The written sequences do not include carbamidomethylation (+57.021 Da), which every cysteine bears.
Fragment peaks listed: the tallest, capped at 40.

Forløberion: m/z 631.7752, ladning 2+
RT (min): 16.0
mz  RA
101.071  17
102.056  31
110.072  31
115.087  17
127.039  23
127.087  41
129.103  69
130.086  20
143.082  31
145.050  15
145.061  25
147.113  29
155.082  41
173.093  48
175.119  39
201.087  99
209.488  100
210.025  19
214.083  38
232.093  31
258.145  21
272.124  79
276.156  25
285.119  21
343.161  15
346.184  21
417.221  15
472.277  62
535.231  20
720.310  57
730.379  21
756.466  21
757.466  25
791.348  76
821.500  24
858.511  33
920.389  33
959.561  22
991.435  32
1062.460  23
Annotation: 175.119 y(1)+; 535.231 y(4)+; 720.310 y(6)+; 791.348 y(7)+; 920.389 y(8)+; 991.435 y(9)+; 1062.460 y(10)+; 201.087 b(2)+; 272.124 b(3)+; 343.161 b(4)+; 173.093 a(2)+; 101.071 Imm-Q; 102.056 Imm-E
First choice: AEAAEAGQACER (0.99)
Calculated monoisotopic mass: 1261.5357 Da
Share of listed intensity explained: 40%
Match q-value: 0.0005

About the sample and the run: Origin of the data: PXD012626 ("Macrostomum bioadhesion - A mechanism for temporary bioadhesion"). The sample is from Macrostomum lignano. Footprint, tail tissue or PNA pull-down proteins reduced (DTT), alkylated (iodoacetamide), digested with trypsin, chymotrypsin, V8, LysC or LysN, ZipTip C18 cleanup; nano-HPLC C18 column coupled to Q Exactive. Proteins were proteolysed with trypsin. Data were collected with HCD fragmentation on Q Exactive.